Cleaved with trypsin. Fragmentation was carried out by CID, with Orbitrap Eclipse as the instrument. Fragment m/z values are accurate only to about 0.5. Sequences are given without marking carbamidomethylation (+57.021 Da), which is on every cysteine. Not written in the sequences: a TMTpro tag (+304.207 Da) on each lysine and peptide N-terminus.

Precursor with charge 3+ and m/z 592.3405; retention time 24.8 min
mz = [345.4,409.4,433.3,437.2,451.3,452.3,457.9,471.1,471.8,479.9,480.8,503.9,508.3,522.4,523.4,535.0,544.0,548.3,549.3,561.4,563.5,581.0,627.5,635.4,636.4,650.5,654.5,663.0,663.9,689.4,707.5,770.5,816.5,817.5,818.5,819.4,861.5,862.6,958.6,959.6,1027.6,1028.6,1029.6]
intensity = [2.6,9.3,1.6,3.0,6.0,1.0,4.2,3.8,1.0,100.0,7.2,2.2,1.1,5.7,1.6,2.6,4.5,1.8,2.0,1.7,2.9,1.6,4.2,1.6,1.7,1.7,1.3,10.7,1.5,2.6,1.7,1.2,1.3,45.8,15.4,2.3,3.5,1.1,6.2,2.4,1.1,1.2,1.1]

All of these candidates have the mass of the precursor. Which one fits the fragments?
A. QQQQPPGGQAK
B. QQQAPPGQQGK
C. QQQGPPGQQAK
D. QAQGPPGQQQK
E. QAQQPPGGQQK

Candidate A, QQQQPPGGQAK.

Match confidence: 99%
Peak assignments: 409.4: b4++, 451.3: y1, 452.3: y1 iso1, 457.9: b5++, 479.9: y7++, 522.4: y2, 523.4: y2 iso1, 544.0: y8++, 563.5: b8++, 627.5: b9++, 663.0: b10++, 817.5: b4, 818.5: b4 iso1, 861.5: y6, 862.6: y6 iso1, 958.6: y7, 959.6: y7 iso1